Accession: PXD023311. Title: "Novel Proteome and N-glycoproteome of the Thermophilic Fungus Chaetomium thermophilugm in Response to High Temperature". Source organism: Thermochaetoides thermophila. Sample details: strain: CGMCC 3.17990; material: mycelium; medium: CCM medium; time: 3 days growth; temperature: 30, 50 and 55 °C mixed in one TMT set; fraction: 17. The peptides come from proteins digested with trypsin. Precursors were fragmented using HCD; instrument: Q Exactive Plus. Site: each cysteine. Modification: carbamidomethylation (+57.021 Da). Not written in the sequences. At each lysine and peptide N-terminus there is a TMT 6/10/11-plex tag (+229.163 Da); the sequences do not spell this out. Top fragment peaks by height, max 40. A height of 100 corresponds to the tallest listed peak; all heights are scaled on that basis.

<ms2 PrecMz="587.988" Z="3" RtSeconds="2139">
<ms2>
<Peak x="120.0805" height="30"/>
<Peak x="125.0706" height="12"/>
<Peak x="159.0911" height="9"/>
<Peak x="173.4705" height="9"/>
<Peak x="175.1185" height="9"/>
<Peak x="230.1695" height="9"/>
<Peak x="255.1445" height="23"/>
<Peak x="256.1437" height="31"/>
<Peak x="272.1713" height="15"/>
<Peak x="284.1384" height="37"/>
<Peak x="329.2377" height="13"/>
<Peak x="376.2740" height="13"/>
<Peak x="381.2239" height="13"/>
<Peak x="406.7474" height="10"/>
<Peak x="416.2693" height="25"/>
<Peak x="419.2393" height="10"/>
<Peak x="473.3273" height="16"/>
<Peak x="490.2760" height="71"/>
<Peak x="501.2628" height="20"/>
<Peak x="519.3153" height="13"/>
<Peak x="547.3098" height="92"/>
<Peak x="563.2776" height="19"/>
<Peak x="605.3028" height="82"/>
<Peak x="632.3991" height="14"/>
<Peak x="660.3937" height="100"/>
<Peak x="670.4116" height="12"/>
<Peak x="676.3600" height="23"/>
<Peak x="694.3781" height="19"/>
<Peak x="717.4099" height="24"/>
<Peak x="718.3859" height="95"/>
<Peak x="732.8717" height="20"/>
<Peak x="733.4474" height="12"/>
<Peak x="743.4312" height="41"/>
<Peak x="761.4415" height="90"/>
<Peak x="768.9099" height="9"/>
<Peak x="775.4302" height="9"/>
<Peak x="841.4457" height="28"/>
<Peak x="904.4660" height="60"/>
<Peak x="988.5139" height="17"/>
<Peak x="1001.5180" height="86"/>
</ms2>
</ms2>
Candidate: VSMLTPWLDAFPR, 0.99
Modified residues: only the fixed ones
Molecular formula: C80[13C]4H129N18[15N]O20S
Calculated mass: 1760.9487 Da
Intensity explained: 80%
Bond coverage: 12 of 12
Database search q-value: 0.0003
Protein match: [acyl-carrier-protein] S-malonyltransferase (CTHT_0045090, G0S9A1)
Residues: 68-80
Species: Chaetomium thermophilum
Order not shown by the fragments: none
Interpreted peaks: F immonium at 120.0805, W immonium at 159.0911, y1 at 175.1185, whole tag at 230.1695, y2-NH3 at 255.1445, int PW-CO at 256.1437, y2 at 272.1713, int PW at 284.1384, b1 at 329.2377, b2 at 416.2693, y3 at 419.2393, y4 at 490.2760, y8++ at 501.2628, a3 at 519.3153, b3 at 547.3098, y5 at 605.3028, a4 at 632.3991, b4 at 660.3937, y6 at 718.3859, a5 at 733.4474, b5-H2O at 743.4312, b5 at 761.4415, y7 at 904.4660, y8 at 1001.5180